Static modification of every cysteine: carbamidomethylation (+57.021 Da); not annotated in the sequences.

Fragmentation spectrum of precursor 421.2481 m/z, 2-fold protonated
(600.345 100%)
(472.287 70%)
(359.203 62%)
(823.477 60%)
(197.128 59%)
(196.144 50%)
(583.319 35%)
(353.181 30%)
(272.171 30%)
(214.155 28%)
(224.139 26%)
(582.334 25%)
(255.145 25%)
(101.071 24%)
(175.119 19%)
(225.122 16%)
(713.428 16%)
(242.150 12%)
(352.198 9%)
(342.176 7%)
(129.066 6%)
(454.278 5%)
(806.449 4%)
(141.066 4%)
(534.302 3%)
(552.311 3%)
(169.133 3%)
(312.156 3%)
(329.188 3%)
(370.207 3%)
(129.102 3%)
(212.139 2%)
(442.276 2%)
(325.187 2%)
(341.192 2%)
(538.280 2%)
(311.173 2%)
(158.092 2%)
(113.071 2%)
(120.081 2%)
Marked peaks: 175.119 -> y1, 272.171 -> y2, 359.203 -> y3, 472.287 -> y4, 600.345 -> y5, 713.428 -> y6, 242.150 -> b2, 370.207 -> b3, 158.092 -> y1-NH3, 255.145 -> y2-NH3, 341.192 -> y3-H2O, 342.176 -> y3-NH3, 454.278 -> y4-H2O, 582.334 -> y5-H2O, 583.319 -> y5-NH3, 224.139 -> b2-H2O, 225.122 -> b2-NH3, 352.198 -> b3-H2O, 353.181 -> b3-NH3, 552.311 -> b5-H2O, 101.071 -> a1, 214.155 -> a2
Call: QLQLSPR (99%)
Calculated mass: 840.4818 Da
Explained intensity: 72%
Cleavages seen: 6 of 6

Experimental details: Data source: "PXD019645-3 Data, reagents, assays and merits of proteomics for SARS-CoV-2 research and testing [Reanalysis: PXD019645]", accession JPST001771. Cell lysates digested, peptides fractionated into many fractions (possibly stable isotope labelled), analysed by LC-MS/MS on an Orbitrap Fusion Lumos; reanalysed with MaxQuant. Conditions of this sample: material: cells. Cleaved with trypsin. Spectra from Orbitrap Fusion Lumos.